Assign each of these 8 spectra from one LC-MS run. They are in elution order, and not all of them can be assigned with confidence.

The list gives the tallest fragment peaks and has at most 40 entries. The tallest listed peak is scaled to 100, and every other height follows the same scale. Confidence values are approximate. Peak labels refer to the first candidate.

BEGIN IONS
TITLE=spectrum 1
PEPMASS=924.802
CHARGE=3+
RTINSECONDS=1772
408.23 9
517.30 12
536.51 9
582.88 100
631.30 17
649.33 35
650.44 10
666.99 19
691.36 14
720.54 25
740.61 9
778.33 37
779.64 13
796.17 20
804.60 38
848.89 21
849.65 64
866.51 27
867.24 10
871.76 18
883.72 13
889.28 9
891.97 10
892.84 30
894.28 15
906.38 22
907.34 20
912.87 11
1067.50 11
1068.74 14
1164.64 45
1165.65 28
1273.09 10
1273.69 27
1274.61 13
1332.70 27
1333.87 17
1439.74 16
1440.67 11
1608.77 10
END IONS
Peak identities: y13²⁺ 691.36, y15²⁺ 804.60, b7 778.33, b11 1164.64, b11²⁺ 582.88, b8-H2O 889.28, b15-H2O²⁺ or b22-H2O³⁺ 779.64, b11+i 1165.65
Leading candidate: SGFIEEDELGSILKGFSSDARDLSAK as its M+1 isotope
Posterior probability: 30%
Other possibilities: none close
Observed mass: 2771.384 Da (M+1 peak)

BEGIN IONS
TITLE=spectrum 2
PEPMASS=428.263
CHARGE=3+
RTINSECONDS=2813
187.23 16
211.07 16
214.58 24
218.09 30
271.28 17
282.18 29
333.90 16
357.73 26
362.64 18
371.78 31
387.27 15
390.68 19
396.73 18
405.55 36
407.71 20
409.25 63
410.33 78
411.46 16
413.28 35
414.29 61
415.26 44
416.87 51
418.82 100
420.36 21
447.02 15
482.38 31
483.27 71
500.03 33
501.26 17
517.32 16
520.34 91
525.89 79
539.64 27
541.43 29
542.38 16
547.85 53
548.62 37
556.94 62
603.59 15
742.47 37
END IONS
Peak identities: y2 218.09, y5 541.43, y5²⁺ 271.28, y9²⁺ 500.03, y9³⁺ 333.90, y10²⁺ 556.94, b3 413.28, b6 742.47, y4-H2O 410.33, y4-H2O+i 411.46
Leading candidate: [+57.0215]-INKESLLPIAK
Posterior probability: 85%
Other possibilities: none close
Explained intensity: 25%
Backbone bonds with an ion: 5 of 10
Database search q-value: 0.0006
Protein: UTP--glucose-1-phosphate uridylyltransferase (Ugp2, Q91ZJ5)
Observed mass: 1281.767 Da

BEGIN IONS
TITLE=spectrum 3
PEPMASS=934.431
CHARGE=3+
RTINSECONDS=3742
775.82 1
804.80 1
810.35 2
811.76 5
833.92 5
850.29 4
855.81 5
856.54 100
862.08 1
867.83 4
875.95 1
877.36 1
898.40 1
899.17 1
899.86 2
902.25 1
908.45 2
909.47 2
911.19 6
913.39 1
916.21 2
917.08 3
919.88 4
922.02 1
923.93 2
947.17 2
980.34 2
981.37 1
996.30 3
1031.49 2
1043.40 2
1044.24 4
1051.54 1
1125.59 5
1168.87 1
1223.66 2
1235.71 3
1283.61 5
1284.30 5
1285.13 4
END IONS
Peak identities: y6 810.35
Leading candidate: TVHQN[+0.9840]SIFHC[+57.0215]PTQAQAAVAQC[+57.0215]FER
Posterior probability: 25%
Other possibilities: TVHQNSIFHC[+57.0215]PTQAQ[+0.9840]AAVAQC[+57.0215]FER, 20%; TVHQNSIFHC[+57.0215]PTQ[+0.9840]AQAAVAQC[+57.0215]FER, 15%; TVHQ[+0.9840]NSIFHC[+57.0215]PTQAQAAVAQC[+57.0215]FER, 10%
The fragments leave the site open.
Observed mass: 2800.271 Da

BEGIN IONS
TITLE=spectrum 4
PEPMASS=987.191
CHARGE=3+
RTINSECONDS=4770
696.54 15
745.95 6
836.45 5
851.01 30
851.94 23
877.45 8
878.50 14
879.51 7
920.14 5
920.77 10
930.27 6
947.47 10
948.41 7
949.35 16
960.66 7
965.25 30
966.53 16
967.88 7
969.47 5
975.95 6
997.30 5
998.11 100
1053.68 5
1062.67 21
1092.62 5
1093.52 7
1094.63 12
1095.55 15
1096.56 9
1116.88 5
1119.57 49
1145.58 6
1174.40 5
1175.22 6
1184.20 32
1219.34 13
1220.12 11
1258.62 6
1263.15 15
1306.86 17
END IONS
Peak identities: y8 878.50, y17²⁺ 949.35, y18²⁺ 998.11, y19²⁺ 1062.67, y20²⁺ 1119.57, y21²⁺ 1184.20, y23²⁺ 1263.15, y24²⁺ 1306.86, y25³⁺ 920.77, b8 836.45, b9 965.25, b12 1258.62, b9-H2O 947.47, y8+i 879.51
Leading candidate: SLFSSAENEPPVPLVGN[+0.9840]WRPPQPVKGR
Posterior probability: 15%
Other possibilities: SLFSSAENEPPVPLVGNWRPPQ[+0.9840]PVKGR, 15%
The fragments leave the site open.
Observed mass: 2958.551 Da

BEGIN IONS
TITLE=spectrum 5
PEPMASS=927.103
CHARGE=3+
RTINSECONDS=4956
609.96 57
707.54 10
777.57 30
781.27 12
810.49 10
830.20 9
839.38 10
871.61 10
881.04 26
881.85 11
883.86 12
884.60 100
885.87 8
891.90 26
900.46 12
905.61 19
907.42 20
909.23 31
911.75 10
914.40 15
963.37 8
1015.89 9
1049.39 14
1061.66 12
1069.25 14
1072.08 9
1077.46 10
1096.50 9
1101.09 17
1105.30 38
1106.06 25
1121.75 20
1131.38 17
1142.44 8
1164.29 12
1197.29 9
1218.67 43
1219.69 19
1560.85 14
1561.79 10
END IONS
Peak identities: y7 810.49, y8 909.23, y10 1121.75, y11 1218.67, y11²⁺ 609.96, b12²⁺ 707.54, b13 1560.85, b13²⁺ 781.27, y11+i 1219.69, b13+i 1561.79
Leading candidate: FSKEEIDQM[+15.9949]FAAFPPDVTGNLDYK as its M+1 isotope
Posterior probability: 50%
Other possibilities: FSKEEIDQ[+0.9840]M[+15.9949]FAAFPPDVTGNLDYK, 5%
Deamidation and a 13C precursor both add about 1 Da.
Observed mass: 2778.287 Da (M+1 peak)

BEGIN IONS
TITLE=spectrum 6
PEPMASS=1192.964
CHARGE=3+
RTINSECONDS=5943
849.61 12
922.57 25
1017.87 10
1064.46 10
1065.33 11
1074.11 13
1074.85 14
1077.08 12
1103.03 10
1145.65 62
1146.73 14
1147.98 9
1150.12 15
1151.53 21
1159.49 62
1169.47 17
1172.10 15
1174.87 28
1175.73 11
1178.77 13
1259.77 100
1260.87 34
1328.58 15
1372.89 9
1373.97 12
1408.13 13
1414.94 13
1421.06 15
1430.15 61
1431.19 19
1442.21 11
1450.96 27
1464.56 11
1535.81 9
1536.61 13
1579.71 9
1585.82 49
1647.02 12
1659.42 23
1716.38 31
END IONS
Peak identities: y8 849.61, y11 1145.65, y12 1259.77, y13 1372.89, y14 1430.15, y27²⁺ 1328.58, b8 922.57, b16 1647.02, b21²⁺ 1074.85, b22²⁺ 1103.03, b23²⁺ 1159.49, b29²⁺ 1450.96, b31²⁺ 1536.61, b32²⁺ 1585.82, b33²⁺ 1659.42, y29²⁺ or b29-H2O²⁺ 1442.21, y11+i 1146.73, y12+i 1260.87, y14+i 1431.19
Leading candidate: FAAEEFKVPAATSAIITN[+0.9840]DGIGINPAQTAGNVFLK
Posterior probability: 50%
Other possibilities: FAAEEFKVPAATSAIITNDGIGINPAQTAGNVFLK as its M+1 isotope, 25%
Observed mass: 3575.870 Da

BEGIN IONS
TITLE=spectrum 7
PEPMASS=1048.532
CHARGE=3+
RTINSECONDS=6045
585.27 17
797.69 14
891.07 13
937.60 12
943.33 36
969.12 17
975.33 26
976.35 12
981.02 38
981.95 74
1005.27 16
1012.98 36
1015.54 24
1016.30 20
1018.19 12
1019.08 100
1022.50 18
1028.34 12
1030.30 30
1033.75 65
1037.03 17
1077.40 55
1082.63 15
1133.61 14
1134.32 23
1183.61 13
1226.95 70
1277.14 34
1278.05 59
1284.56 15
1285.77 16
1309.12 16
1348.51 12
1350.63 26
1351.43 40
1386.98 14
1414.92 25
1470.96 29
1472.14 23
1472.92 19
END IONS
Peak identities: y5 585.27, y9 1082.63, y10 1183.61, y16²⁺ 891.07, y19²⁺ 1033.75, y20²⁺ 1077.40, y21²⁺ 1133.61, y23²⁺ 1226.95, y24²⁺ 1277.14, y25²⁺ 1350.63, y27²⁺ 1414.92, y28³⁺ 981.95, y29³⁺ 1015.54, b20²⁺ 981.02, b26²⁺ 1309.12, b21-H2O²⁺ 1022.50
Leading candidate: VTN[+0.9840]GAFTGEISPGMIKDLGATWVVLGHSER
Posterior probability: 80%
Other possibilities: none close
Observed mass: 3142.574 Da

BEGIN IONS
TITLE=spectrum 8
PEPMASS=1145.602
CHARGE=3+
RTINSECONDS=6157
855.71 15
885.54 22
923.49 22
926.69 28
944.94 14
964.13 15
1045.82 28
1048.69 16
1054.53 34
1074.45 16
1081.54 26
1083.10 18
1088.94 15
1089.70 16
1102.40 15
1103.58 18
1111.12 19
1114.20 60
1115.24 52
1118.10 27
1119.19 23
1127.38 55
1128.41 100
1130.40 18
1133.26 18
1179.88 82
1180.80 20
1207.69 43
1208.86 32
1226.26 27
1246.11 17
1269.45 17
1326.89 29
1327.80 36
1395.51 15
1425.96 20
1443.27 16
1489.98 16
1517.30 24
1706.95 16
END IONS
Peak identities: y9 855.71, y10 926.69, y13 1179.88, y14 1326.89, y15 1425.96, y19²⁺ 944.94, y23²⁺ 1114.20, y28²⁺ 1395.51, b11 1207.69, b18²⁺ 923.49, b20²⁺ 1054.53, b21²⁺ 1128.41, b10-NH3 1089.70, b20-H2O²⁺ 1045.82, y13+i 1180.80, b11+i 1208.86
Leading candidate: SVTLEDGRTFTPGQGNNAYVFPGVALGVIAGGIR as its M+1 isotope
Posterior probability: 90%
Other possibilities: none close
Explained intensity: 51%
Backbone bonds with an ion: 9 of 33
Protein: NADP-dependent malic enzyme, mitochondrial (Me3, Q8BMF3)
Observed mass: 3433.784 Da (M+1 peak)

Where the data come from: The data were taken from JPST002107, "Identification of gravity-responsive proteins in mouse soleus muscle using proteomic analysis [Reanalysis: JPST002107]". The sample originates from Mus musculus. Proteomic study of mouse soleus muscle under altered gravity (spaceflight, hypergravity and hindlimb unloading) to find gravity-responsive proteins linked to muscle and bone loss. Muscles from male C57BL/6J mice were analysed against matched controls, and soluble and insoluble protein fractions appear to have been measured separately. Soleus muscle proteins, apparently split into soluble and insoluble fractions, tryptic digestion, LC-MS/MS data-dependent acquisition on LTQ Orbitrap Elite; Mascot search against UniProt, 1% FDR; label-free quantification in Progenesis. The proteins underwent trypsin digestion. Mass spectrometer: LTQ Orbitrap Elite. Fragmentation method: CID. Fragment m/z values are accurate only to about 0.5.